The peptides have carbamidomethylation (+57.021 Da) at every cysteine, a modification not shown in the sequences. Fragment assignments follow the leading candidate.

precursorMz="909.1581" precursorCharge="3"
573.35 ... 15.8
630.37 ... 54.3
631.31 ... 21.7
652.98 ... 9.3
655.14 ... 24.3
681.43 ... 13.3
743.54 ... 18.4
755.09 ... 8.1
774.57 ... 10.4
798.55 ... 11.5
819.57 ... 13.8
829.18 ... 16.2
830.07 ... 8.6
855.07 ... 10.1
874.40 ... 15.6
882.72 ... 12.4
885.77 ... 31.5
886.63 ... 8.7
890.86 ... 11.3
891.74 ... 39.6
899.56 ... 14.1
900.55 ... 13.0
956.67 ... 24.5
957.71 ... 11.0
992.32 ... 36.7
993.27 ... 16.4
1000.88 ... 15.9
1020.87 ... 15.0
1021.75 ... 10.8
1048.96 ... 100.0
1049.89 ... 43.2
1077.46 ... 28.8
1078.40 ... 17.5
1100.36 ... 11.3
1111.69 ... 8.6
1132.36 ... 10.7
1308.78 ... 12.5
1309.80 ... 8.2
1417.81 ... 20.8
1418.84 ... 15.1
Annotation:
y5+	573.35
y6+ +G	630.37
y7+ +I	743.54
y9+ +GV	899.56
y10+ +G	956.67
y14+	1308.78
y14++	655.14
b11++	652.98
b12+ +I	1417.81
b15++ +PAA	829.18
b16++ +I	885.77
b19++ +GGV	992.32
b20++ +I	1048.96
b21++ +G	1077.46
y6+ M+1	631.31
y10+ M+1	957.71
y14+ M+1	1309.80
b12+ M+1	1418.84
Best hit: QDILLHPCDVLIPAAIGGVIGPEEAK
Posterior probability: 90%
PTMs: only the fixed ones
Molecular formula: C122H201N31O37S
Monoisotopic mass: 2724.4520 Da
Intensity explained: 59%
Bonds covered: 8 of 25
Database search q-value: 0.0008
From protein: Glutamate dehydrogenase (CHLRE_05g232150v5, A0A2K3DS23)
Position in protein: 313-338
Precursor neutral mass: 2724.452 Da

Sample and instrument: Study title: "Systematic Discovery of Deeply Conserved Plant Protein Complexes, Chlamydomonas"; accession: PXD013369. Material from Chlamydomonas reinhardtii was analysed. The sample: run type: fraction series; strain: UTEX 2337 (cell wall-less); material: whole cells; extract: nuclear extract (CelLytic PN kit); method: size exclusion fractionation (BioSep-SEC-s4000), Orbitrap Fusion; fraction: 27. The proteins underwent trypsin digestion. Expect fragment mass errors of up to 0.5 m/z.